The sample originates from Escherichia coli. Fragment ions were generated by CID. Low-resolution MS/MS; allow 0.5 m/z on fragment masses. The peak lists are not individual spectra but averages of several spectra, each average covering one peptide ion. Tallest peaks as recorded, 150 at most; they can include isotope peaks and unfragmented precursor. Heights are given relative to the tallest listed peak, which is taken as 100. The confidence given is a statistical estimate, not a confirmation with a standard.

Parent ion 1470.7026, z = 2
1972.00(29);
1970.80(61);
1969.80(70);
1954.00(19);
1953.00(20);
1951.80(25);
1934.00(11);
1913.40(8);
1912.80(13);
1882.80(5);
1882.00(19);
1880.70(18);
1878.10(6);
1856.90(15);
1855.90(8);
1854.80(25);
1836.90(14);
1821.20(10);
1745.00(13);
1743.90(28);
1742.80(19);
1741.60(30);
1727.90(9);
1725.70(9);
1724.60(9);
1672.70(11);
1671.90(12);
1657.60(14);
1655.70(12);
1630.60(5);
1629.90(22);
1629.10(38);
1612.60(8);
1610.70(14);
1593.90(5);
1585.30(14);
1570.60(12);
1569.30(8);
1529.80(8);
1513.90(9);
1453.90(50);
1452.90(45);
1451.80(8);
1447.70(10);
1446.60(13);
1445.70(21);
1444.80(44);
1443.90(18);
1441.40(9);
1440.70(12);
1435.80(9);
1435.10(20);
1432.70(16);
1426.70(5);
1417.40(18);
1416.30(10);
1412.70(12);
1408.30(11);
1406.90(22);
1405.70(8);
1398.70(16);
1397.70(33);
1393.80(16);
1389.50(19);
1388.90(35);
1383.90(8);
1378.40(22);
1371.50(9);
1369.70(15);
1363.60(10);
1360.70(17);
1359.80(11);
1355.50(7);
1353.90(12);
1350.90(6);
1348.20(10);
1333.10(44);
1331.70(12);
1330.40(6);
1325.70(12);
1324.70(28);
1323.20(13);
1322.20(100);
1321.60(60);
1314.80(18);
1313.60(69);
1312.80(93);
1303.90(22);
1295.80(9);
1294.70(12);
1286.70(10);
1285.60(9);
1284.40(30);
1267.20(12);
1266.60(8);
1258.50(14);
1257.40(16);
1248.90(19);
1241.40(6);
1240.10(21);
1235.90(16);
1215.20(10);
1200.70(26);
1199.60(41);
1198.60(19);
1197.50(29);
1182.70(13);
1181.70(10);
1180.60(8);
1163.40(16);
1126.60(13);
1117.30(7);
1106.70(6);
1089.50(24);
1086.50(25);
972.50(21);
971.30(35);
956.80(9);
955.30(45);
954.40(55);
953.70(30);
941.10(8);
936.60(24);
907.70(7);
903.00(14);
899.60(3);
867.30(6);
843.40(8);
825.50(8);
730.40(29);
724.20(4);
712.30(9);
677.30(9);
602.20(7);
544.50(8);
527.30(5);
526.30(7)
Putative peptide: ANLPGYLGNC[Carbamidomethyl]HSSGTVILDQLGEEHMK
ID confidence: 0.99
Formula: C125H198N36O42S2
Matched intensity: 32%
Cleavages seen: 15 of 26
Residues whose order the peaks leave open: A1-N2, P4-L7, G8-C10, G14-T15, G22-M26
Assigned peaks: y4-H2O = 526.30; b7-NH3 or y6-H2O = 712.30; y6 = 730.40; y7 = 843.40; y17(2+) = 941.10; y8-NH3 = 954.40; y8 = 971.30; y9 = 1086.50; y20(2+) = 1106.70; b11-NH3 = 1180.60; b11 = 1197.50; b11 isotope = 1198.60; y10 = 1199.60; y10 isotope = 1200.70; b12-H2O = 1266.60; b12 = 1284.40; b12 isotope = 1285.60; y11 = 1312.80; y24(2+) = 1321.60; b13 = 1371.50; y25(2+) = 1378.40; b26(2+) = 1397.70; b15 = 1529.80; b16-H2O = 1610.70; y16 = 1743.90; y16 isotope = 1745.00; b18-H2O = 1836.90; b18 = 1854.80; b18 isotope = 1855.90; b19 = 1969.80; b19 isotope = 1970.80